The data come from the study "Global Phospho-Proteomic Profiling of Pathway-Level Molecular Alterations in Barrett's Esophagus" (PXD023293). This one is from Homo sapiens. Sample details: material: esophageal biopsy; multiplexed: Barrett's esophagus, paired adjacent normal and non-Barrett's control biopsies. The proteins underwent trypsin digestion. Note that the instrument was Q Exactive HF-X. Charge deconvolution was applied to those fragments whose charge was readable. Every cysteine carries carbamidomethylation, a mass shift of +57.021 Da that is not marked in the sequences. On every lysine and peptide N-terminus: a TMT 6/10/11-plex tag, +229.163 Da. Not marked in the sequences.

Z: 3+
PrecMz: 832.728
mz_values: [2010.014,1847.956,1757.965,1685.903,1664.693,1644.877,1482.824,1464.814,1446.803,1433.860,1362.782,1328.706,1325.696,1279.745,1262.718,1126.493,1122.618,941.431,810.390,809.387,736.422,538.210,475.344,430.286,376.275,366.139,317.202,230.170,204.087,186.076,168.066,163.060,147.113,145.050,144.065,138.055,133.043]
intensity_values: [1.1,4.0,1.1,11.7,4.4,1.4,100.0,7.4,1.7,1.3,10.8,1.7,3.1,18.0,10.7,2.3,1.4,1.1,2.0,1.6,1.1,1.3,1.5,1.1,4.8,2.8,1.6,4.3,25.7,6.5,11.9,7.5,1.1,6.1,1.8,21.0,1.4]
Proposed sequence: SLN[+1216.4229]CTVK
Reliability: probable
Lower-ranked matches: none
Modifications: an N-glycan of composition HexNAc2Hex5 on N3
Theoretical neutral mass: 2495.1600 Da
Intensity explained: 76%
Fragment matches: 133.04 (imm C(cam)) | 138.06 (HexNAc fragment) | 144.07 (HexNAc fragment) | 168.07 (HexNAc-2H2O) | 186.08 (HexNAc-H2O) | 204.09 (HexNAc) | 230.17 (tag ion) | 317.20 (b1+) | 366.14 (HexHexNAc) | 376.28 (y1+) | 430.29 (b2+) | 475.34 (y2+) | 736.42 (y4+) | 1279.75 (Y0+) | 1482.82 (Y1+) | 1685.90 (Y2+) | 1847.96 (Y3+) | 2010.01 (Y4+)